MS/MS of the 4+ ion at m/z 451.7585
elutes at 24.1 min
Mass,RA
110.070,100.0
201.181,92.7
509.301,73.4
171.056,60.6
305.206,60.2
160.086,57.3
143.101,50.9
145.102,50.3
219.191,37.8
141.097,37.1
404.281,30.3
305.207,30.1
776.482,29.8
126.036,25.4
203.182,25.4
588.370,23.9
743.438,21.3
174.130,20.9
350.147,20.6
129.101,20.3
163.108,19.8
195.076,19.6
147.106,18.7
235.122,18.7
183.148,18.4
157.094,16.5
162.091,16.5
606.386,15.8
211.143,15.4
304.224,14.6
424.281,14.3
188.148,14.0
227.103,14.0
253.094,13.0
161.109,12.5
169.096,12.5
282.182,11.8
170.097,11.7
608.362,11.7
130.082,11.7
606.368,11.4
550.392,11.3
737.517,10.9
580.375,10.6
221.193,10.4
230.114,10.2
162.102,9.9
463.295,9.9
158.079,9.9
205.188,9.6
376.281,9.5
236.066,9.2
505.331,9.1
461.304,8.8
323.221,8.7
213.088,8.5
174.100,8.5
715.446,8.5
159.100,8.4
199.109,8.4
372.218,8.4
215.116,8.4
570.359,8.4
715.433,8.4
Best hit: [iTRAQ8plex]-FGVAPDHPEVK[iTRAQ8plex] (confidence 90%)
Modified residues: an iTRAQ 8-plex tag on the N-terminus and an iTRAQ 8-plex tag on K11 | Monoisotopic mass: 1803.0140 Da | Mass error: -5.1 ppm | Bonds covered: 4 of 10 | Taxon: Mus musculus | Neutral mass: 1803.005 Da | Order not shown by the fragments: F1-G2, A4-H7, P8-E9, V10-K11
Marked peaks: imm(H) 110.070; a(1) 424.281; b(2) 509.301; y(2) 550.392; a(3) 580.375; b(3) 608.362; y(4) 776.482

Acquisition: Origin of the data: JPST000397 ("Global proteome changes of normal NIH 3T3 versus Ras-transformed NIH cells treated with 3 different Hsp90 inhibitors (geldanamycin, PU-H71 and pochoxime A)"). Biological source: Mus musculus. Recorded for this sample: material: cultured fibroblast cells; time: 24 h treatment; medium: DMEM with 10% fetal bovine serum; mixed in run: normal NIH-3T3 and Ras-transformed NIH-3T3 cells treated with vehicle (DMSO), geldanamycin, PU-H71 or pochoxime A. The protease used was trypsin. For these measurements the instrument was TripleTOF 5600.